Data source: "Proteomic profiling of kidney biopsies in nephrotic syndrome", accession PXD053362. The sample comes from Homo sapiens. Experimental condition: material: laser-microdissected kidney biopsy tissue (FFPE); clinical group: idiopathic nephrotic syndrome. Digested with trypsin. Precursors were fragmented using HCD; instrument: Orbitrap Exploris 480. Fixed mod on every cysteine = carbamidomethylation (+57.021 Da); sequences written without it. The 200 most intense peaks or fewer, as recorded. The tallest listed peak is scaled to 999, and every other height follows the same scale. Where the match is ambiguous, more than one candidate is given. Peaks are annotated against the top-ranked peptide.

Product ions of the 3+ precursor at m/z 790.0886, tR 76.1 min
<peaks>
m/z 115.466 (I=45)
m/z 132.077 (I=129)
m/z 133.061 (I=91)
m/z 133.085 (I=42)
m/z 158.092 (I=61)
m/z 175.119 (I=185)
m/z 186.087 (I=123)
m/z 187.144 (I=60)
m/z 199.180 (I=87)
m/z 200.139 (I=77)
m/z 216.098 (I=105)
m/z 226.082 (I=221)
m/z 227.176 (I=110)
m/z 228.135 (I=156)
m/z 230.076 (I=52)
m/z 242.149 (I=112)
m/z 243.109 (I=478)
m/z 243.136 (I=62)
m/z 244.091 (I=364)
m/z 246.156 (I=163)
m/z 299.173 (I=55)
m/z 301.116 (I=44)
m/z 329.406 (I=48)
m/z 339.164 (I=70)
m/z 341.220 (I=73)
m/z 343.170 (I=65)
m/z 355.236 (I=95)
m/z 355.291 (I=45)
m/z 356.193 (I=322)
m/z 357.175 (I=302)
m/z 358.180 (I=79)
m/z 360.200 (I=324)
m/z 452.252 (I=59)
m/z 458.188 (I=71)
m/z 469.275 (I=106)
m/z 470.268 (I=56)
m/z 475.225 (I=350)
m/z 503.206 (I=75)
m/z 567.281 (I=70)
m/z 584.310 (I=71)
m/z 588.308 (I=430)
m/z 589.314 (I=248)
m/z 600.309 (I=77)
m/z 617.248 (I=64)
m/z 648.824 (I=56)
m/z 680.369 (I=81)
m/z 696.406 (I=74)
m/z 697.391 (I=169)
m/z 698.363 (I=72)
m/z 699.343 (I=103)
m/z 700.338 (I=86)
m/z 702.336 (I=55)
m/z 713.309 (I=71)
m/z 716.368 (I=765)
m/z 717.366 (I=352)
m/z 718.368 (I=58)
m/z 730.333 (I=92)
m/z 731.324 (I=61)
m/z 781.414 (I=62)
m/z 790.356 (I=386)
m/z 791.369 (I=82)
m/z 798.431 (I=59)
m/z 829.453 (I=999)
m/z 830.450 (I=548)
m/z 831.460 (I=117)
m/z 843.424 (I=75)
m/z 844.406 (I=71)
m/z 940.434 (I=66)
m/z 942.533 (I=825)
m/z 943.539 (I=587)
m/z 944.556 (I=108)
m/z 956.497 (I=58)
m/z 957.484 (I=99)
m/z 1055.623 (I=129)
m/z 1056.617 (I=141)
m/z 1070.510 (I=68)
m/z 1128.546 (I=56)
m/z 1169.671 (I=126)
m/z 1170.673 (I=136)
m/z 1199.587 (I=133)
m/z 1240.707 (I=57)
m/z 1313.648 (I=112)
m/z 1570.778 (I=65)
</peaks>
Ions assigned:
175.119 y1 +R
246.156 y2 +A
360.200 y3 +N
475.225 y4 +D
588.308 y5 +I
716.368 y6 +Q
829.453 y7 +L
942.533 y8 +L
1055.623 y9 +I
1169.671 y10 +N
1240.707 y11 +A
243.109 b2 +NQ
356.193 b3 +I
469.275 b4 +L
584.310 b5 +N(deam)
697.391 b6 +L
798.431 b7 +T
1128.546 b10 +TDN
1199.587 b11 +A
1313.648 b12 +N
158.092 y1-17
343.170 y3-17
698.363 y6-18
699.343 y6-17
226.082 b2-17
339.164 b3-17
452.252 b4-17
567.281 b5-17
680.369 b6-17
781.414 b7-17
186.087 internal NA
199.180 internal IL-28
200.139 internal NI-28
227.176 internal IL
228.135 internal NI
230.076 internal DN
242.149 internal QI
299.173 internal ANI
301.116 internal DNA
341.220 internal NIL
355.236 internal QIL
357.175 internal QID
358.180 internal QID+i
589.314 y5+i
717.366 y6+i
718.368 y6+2i
830.450 y7+i
831.460 y7+2i
943.539 y8+i
1170.673 y10+i
Candidate: NQILN(deam)LTTDNANILLQIDNAR
Reliability: very likely, 95%
Formula: C100H170N30O36 | Theoretical neutral mass: 2367.2394 Da | Precursor error: +1.9 ppm | Share of listed intensity explained: 77% | Backbone bonds with an ion: 17 of 20 | Protein match: Keratin, type I cytoskeletal 10 (KRT10, P13645) | Protein positions: 208-228 | Protein's organism: Homo sapiens